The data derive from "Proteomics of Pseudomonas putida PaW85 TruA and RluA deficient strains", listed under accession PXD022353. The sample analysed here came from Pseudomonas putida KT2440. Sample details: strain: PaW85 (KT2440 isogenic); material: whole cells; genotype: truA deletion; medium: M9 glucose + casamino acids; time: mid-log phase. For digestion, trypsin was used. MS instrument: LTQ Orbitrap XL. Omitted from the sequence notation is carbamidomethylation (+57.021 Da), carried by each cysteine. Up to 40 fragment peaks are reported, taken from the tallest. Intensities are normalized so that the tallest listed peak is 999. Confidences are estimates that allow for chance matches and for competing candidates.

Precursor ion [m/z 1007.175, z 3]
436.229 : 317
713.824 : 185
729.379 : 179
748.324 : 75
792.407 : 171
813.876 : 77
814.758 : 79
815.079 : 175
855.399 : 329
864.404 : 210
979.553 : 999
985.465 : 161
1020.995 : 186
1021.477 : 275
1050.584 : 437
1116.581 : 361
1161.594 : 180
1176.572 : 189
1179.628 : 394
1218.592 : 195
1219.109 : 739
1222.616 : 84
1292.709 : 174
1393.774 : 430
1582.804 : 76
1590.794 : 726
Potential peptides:
1. KNQDICHQSTVDSLTIEAPEVIGLHSK - 60%
2. something unlisted - 40%
Fragment matches:
436.229 : 317 [n/a]
713.824 : 185 [b12²⁺]
729.379 : 179 [n/a]
748.324 : 75 [b13-H2O²⁺]
792.407 : 171 [n/a]
813.876 : 77 [b14²⁺]
814.758 : 79 [n/a]
815.079 : 175 [n/a]
855.399 : 329 [b15-H2O²⁺]
864.404 : 210 [b15²⁺]
979.553 : 999 [y9]
985.465 : 161 [b17²⁺]
1020.995 : 186 [b18²⁺]
1021.477 : 275 [n/a]
1050.584 : 437 [y10]
1116.581 : 361 [n/a]
1161.594 : 180 [n/a]
1176.572 : 189 [n/a]
1179.628 : 394 [y11]
1218.592 : 195 [n/a]
1219.109 : 739 [n/a]
1222.616 : 84 [n/a]
1292.709 : 174 [y12]
1393.774 : 430 [y13]
1582.804 : 76 [n/a]
1590.794 : 726 [n/a]